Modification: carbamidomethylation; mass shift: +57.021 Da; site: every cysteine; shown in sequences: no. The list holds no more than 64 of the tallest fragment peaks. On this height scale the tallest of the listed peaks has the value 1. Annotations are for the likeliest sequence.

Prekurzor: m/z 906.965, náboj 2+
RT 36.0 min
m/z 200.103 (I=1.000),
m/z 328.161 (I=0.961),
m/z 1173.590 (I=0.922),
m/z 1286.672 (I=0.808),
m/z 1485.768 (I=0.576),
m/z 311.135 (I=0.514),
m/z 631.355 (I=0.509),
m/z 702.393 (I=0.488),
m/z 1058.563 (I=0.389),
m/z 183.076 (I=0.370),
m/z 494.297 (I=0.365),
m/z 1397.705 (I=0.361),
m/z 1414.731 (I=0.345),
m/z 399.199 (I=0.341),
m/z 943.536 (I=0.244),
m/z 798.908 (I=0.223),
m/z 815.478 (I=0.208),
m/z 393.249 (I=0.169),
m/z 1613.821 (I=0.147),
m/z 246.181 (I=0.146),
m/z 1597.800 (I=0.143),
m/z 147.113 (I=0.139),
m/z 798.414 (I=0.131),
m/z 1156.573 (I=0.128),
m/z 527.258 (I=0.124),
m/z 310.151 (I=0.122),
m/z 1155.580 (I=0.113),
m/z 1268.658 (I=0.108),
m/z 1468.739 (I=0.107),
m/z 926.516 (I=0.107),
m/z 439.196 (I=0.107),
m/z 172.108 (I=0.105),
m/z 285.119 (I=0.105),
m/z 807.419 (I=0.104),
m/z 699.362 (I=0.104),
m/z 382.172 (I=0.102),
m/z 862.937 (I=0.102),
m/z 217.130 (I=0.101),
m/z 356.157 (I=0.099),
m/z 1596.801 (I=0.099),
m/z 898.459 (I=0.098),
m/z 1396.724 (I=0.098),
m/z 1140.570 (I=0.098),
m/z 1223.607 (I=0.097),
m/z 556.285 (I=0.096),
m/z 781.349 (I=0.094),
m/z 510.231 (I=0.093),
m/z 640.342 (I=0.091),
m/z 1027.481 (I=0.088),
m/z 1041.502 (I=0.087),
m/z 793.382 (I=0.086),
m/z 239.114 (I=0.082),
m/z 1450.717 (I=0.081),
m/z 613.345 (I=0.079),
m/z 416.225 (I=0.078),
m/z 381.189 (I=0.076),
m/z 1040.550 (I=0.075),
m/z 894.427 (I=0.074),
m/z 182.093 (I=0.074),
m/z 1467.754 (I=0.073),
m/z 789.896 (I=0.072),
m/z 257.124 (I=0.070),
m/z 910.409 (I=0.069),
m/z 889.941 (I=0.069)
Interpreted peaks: [(147.113, "y(1)"), (172.108, "a(2)"), (182.093, "b(2)-H2O"), (183.076, "b(2)-NH3"), (200.103, "b(2)"), (239.114, "int HT"), (246.181, "y(2)"), (257.124, "int QQ"), (310.151, "b(3)-H2O"), (311.135, "b(3)-NH3"), (328.161, "b(3)"), (381.189, "b(4)-H2O"), (382.172, "b(4)-NH3"), (393.249, "y(3)"), (399.199, "b(4)"), (494.297, "y(4)"), (510.231, "b(5)-NH3"), (527.258, "b(5)"), (613.345, "y(5)-H2O"), (631.355, "y(5)"), (640.342, "b(6)"), (699.362, "y(12)-NH3 2+"), (702.393, "y(6)"), (798.414, "y(14)-H2O 2+"), (798.908, "y(14)-NH3 2+"), (807.419, "y(14) 2+"), (815.478, "y(7)"), (862.937, "y(15)-NH3 2+"), (898.459, "parent-NH3 2+"), (926.516, "y(8)-NH3"), (943.536, "y(8)"), (1040.550, "y(9)-H2O"), (1058.563, "y(9)"), (1155.580, "y(10)-H2O"), (1156.573, "y(10)-NH3"), (1173.590, "y(10)"), (1268.658, "y(11)-H2O"), (1286.672, "y(11)"), (1396.724, "y(12)-H2O"), (1397.705, "y(12)-NH3"), (1414.731, "y(12)"), (1467.754, "y(13)-H2O"), (1468.739, "y(13)-NH3"), (1485.768, "y(13)"), (1596.801, "y(14)-NH3"), (1597.800, "y(14)-NH3 13C"), (1613.821, "y(14)")]
Sequence: AQQAQLDDQIAHTFVK - near certain, 99%
Mods: none
Theoretical neutral mass: 1811.9166 Da
Intensity explained: 89%
Bond coverage: 14 of 15
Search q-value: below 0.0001
Measured neutral mass: 1811.915 Da

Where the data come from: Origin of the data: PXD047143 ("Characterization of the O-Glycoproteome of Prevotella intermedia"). Sample source (organism): Prevotella intermedia ATCC 25611 = DSM 20706. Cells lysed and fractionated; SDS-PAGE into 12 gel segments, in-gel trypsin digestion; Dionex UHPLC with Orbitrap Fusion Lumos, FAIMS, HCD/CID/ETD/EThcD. Experimental condition: strain: ATCC 25611. Proteins were subjected to digestion with trypsin. The data come from Orbitrap Fusion Lumos.